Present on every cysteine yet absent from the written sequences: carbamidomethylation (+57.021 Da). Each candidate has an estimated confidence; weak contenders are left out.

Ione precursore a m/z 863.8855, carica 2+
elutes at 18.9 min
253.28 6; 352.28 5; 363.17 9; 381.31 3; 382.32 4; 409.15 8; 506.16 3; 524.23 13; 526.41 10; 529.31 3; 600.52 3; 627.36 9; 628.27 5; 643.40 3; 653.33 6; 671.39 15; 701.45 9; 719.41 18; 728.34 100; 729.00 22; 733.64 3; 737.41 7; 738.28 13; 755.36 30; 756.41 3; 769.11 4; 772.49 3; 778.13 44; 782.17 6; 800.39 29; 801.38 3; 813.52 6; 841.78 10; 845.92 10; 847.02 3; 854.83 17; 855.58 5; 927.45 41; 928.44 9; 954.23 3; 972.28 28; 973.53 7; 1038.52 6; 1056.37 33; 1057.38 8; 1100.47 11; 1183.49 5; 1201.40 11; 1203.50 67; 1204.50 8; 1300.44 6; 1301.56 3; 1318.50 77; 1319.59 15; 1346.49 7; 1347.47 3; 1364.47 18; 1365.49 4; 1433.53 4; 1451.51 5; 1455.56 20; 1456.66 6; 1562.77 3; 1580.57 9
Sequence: TAVHDFEGDQTYSEK (high, 99%)
Calculated mass: 1725.7482 Da | Precursor error: +4.8 ppm | Share of listed intensity explained: 87% | Backbone bonds with an ion: 13 of 14 | Protein's organism: Anaerotignum neopropionicum | Measured neutral mass: 1725.756 Da | Residues whose order the peaks leave open: G8-D9
Matched peaks:
y3: 363.17
a4: 381.31
b4: 409.15
b5-H2O: 506.16
b5: 524.23
y4: 526.41
y5: 627.36
y5 iso1: 628.27
a6: 643.40
b6-H2O: 653.33
b6: 671.39
y12-H2O(2+): 719.41
y12(2+): 728.34
y6-H2O: 737.41
y6-NH3: 738.28
y6: 755.36
y6 iso1: 756.41
a7: 772.49
y13(2+): 778.13
b7: 800.39
b7 iso1: 801.38
y14(2+): 813.52
precursor-H2O(2+): 854.83
y8: 927.45
y8 iso1: 928.44
b9: 972.28
y9-H2O: 1038.52
y9: 1056.37
y9 iso1: 1057.38
b10: 1100.47
b11-H2O: 1183.49
b11: 1201.40
y10: 1203.50
y10 iso1: 1204.50
y11-H2O: 1300.44
y11: 1318.50
y11 iso1: 1319.59
b12-H2O: 1346.49
b12: 1364.47
b12 iso1: 1365.49
b13-H2O: 1433.53
b13: 1451.51
y12: 1455.56
y12 iso1: 1456.66
b14-H2O: 1562.77
b14: 1580.57

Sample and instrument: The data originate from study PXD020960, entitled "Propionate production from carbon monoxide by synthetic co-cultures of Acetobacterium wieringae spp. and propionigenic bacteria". The study covers Acetobacterium wieringae and Anaerotignum neopropionicum DSM 3847. Experimental condition: strain: Acetobacterium wieringae strain JM + Anaerotignum neopropionicum DSM 3847; material: cell pellet; treatment: carbon monoxide with 20 mM acetate; medium: basal medium with 1 mM formate, 0.1 g/L yeast extract, 20 mM acetate, CO/N2/CO2 (50:30:20) headspace; time: day 15; extract: SDS lysate, in-gel trypsin digest; fraction: gel slice 3. The enzyme used for digestion was trypsin. Spectra were recorded on LTQ Orbitrap using CID fragmentation. Expect fragment mass errors of up to 0.5 m/z.